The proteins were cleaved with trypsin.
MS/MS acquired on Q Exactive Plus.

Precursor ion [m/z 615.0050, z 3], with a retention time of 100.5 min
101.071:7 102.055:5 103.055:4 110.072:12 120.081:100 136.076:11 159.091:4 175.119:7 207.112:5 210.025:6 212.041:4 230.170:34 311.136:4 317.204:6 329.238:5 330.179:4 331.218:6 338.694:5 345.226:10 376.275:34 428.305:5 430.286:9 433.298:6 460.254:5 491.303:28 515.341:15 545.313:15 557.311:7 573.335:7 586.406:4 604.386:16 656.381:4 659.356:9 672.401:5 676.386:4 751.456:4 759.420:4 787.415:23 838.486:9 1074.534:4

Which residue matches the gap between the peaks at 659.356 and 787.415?
The spacing comes out at 128.059. That corresponds to glutamine (Q), residue mass 128.059.

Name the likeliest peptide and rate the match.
{"(+229.16)-SLNDQFASFIDK(+229.16)": 0.98}

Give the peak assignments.
376.275 is y1; 491.303 is y2; 604.386 is y3; 751.456 is y4; 838.486 is y5; 317.204 is b1; 430.286 is b2; 659.356 is b4; 787.415 is b5; 1074.534 is b8-H2O; 759.420 is a5; 101.071 is immonium Q; 120.081 is immonium F; 230.170 is tag ion